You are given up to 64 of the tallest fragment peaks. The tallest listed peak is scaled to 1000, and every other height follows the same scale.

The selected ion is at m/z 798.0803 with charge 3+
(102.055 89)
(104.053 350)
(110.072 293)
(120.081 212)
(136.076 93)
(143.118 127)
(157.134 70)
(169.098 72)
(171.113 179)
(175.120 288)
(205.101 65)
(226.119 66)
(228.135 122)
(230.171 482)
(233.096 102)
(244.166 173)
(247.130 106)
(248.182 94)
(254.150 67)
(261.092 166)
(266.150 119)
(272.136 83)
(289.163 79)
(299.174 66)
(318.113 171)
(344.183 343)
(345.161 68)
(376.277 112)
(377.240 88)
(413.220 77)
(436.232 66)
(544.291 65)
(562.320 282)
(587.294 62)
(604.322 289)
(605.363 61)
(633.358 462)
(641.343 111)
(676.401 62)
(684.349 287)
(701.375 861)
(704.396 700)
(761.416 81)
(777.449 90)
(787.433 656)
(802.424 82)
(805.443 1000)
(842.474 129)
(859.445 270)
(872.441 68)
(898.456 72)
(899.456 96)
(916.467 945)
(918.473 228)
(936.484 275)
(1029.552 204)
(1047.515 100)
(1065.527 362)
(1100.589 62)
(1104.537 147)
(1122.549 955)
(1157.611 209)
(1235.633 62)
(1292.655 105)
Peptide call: [TMT6plex]-FGQAATMEGIGAIGGTPPAFNR, 99%
Mods: a TMT 6/10/11-plex tag on the N-terminus | Chemical formula: C103[13C]4H167N28[15N]O31S | Theoretical neutral mass: 2391.2208 Da | Mass error: -0.7 ppm | Share of listed intensity explained: 85% | Bonds covered: 19 of 21 | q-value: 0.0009 | Protein: Non-POU domain-containing octamer-binding protein (NONO, Q15233)
Explained peaks:
(102.055 89) "E immonium"
(104.053 350) "M immonium"
(110.072 293) "none"
(120.081 212) "F immonium"
(136.076 93) "none"
(143.118 127) "int(GI-CO)"
(157.134 70) "none"
(169.098 72) "int(PA)"
(171.113 179) "int(GI)"
(175.120 288) "y1"
(205.101 65) "int(TM-CO)"
(226.119 66) "none"
(228.135 122) "int(GIG)"
(230.171 482) "tag ion"
(233.096 102) "int(TM)"
(244.166 173) "none"
(247.130 106) "none"
(248.182 94) "none"
(254.150 67) "none"
(261.092 166) "int(ME)"
(266.150 119) "int(PPA)"
(272.136 83) "y2-NH3"
(289.163 79) "y2"
(299.174 66) "int(GIGA)"
(318.113 171) "int(MEG)"
(344.183 343) "none"
(345.161 68) "none"
(376.277 112) "none"
(377.240 88) "b1"
(413.220 77) "int(PPAF)"
(436.232 66) "y3"
(544.291 65) "none"
(562.320 282) "b3"
(587.294 62) "y5-NH3"
(604.322 289) "y5"
(605.363 61) "a4"
(633.358 462) "b4"
(641.343 111) "none"
(676.401 62) "a5"
(684.349 287) "y6-NH3"
(701.375 861) "y6"
(704.396 700) "b5"
(761.416 81) "none"
(777.449 90) "a6"
(787.433 656) "b6-H2O"
(802.424 82) "y7"
(805.443 1000) "b6"
(842.474 129) "none"
(859.445 270) "y8"
(872.441 68) "none"
(898.456 72) "y9-H2O"
(899.456 96) "none"
(916.467 945) "y9"
(918.473 228) "b7-H2O"
(936.484 275) "b7"
(1029.552 204) "y10"
(1047.515 100) "b8-H2O"
(1065.527 362) "b8"
(1100.589 62) "y11"
(1104.537 147) "b9-H2O"
(1122.549 955) "b9"
(1157.611 209) "y12"
(1235.633 62) "b10"
(1292.655 105) "b11"

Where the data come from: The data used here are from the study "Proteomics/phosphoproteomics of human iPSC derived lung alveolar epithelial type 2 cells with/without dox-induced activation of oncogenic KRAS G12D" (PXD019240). Derived from Homo sapiens. Sample details: strain: iPSC line with NKX2-1 GFP and SFTPC tdTomato reporters; material: iPSC-derived alveolar epithelial type 2 cells; genotype: doxycycline-inducible KRAS G12D in AAVS1; extract: whole proteome; tmt mix: doxycycline vs vehicle. Cleavage enzyme: trypsin. Instrument used: Q Exactive HF-X. The peak lists were processed by MaxQuant, which moves fragments of known charge to their 1+ m/z.